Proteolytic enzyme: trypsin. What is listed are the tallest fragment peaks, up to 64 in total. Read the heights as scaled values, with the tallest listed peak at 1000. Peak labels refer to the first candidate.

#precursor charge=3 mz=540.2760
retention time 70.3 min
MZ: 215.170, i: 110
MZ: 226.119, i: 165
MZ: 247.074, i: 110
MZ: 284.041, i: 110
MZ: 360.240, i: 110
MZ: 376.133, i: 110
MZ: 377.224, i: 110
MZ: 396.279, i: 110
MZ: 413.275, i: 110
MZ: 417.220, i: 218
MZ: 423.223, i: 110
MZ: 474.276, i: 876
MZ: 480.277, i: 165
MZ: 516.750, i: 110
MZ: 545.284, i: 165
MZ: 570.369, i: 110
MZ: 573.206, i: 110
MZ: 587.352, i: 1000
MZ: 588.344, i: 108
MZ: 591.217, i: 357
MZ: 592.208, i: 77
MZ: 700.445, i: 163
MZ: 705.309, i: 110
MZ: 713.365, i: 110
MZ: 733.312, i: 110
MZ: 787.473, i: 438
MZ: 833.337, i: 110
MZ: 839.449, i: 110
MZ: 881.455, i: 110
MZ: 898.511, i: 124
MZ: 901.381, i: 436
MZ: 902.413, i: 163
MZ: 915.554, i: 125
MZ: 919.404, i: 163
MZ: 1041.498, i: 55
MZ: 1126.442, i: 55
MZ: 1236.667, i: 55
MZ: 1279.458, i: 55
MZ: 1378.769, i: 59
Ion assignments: 587.352 [y6], 474.276 [y5], 787.473 [y8], 901.381 [b8-H2O], 591.217 [b5], 700.445 [y7], 919.404 [b8], 898.511 [y9-NH3], 247.074 [b2], 573.206 [b5-H2O]
Suggested sequence: MDWGTLQSILGGVNK, probability 90%
Elemental formula: C71H115N19O22S; Mass error: -7.6 ppm; Share of listed intensity explained: 54%; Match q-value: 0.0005; Residues whose order the peaks leave open: M1-D2, W3-T5, L6-Q7, G11-K15